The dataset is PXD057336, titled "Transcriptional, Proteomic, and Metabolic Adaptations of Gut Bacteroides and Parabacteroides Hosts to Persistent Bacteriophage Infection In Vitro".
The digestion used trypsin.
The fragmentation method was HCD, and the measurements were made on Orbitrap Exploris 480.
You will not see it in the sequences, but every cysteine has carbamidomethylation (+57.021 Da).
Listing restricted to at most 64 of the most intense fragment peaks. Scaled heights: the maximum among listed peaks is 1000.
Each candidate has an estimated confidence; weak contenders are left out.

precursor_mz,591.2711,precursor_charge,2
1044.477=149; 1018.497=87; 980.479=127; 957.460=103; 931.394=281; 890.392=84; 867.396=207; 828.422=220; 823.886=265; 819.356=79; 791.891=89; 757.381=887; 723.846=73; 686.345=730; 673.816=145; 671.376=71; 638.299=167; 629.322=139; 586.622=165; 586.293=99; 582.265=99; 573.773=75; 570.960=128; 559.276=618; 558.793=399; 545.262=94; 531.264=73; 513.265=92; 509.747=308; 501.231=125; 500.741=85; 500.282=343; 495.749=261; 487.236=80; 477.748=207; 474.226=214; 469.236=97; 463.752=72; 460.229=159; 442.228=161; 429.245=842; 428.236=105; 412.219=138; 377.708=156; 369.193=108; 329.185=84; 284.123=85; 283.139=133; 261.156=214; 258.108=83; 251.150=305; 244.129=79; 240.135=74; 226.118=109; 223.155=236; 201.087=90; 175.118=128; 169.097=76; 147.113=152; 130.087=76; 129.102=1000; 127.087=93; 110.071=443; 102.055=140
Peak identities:
102.055: imm(E)
110.071: imm(H)
175.118: y1
223.155: a2
251.150: b2
559.276: precursor-CH4SO++
582.265: precursor-H2O++
867.396: y7-CH4SO
931.394: y7
980.479: y8-CH4SO
1044.477: y8
Sequence: HLDDM[Oxidation]EHIR
Confidence in the match: very likely, 90%
Close rivals: -
Mass error: -1.6 ppm; Order not fixed by the main ion series: D3-I8